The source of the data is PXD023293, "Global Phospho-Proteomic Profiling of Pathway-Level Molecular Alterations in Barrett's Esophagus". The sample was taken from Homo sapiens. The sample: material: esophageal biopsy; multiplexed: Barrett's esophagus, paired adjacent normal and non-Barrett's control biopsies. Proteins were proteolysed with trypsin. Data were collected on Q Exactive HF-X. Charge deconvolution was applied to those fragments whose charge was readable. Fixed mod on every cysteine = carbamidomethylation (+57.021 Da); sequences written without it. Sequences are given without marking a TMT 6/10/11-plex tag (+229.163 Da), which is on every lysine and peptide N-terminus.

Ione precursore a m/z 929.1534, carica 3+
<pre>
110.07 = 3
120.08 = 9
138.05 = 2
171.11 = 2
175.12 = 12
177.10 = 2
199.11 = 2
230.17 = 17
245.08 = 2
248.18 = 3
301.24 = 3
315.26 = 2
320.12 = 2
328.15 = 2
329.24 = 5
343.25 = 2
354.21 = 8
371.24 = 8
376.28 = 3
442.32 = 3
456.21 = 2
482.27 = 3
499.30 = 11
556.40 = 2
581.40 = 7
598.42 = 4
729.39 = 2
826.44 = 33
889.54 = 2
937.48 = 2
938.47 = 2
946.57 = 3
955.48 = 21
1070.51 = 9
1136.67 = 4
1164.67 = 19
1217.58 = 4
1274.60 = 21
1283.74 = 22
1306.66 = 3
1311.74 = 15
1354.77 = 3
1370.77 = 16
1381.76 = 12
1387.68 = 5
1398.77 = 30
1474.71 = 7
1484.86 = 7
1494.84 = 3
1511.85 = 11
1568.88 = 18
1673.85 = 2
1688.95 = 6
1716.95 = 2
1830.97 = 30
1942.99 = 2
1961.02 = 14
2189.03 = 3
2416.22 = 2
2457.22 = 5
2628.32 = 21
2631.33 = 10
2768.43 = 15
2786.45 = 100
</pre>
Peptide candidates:
* VLRPPGGGSNFSLGFDEPTEQPVR	99%
PTMs: only the fixed ones
Precursor error: -0.5 ppm
Intensity explained: 63%
Protein's organism: Homo sapiens
Neutral mass: 2784.438 Da
Marked peaks:
m/z 826.44: y(7)
m/z 1830.97: b(16)
m/z 1398.77: b(12)
m/z 1283.74: a(11)
m/z 955.48: y(8)
m/z 1274.60: y(11)
m/z 1164.67: b(10)
m/z 1568.88: b(14)
m/z 230.17: cleaved tag
m/z 1370.77: a(12)
m/z 1311.74: b(11)
m/z 175.12: y(1)
m/z 499.30: y(4)
m/z 1511.85: b(13)
m/z 1070.51: y(9)
m/z 120.08: immonium F
m/z 354.21: y(3)-NH3
m/z 371.24: y(3)
m/z 581.40: b(3)-NH3
m/z 1474.71: y(13)
m/z 1387.68: y(12)
m/z 329.24: b(1)
m/z 2457.22: y(23)
m/z 1136.67: a(10)
m/z 1217.58: y(10)
m/z 598.42: b(3)
m/z 301.24: a(1)
m/z 482.27: y(4)-NH3
m/z 946.57: b(8)-NH3
m/z 442.32: b(2)
m/z 456.21: int. PTEQ
m/z 320.12: int. GFD
m/z 889.54: b(7)-NH3
m/z 171.11: int. LG
m/z 328.15: int. EPT
m/z 1942.99: b(17)-NH3
m/z 729.39: y(6)
m/z 245.08: int. DE
m/z 199.11: int. PT
m/z 937.48: y(8)-H2O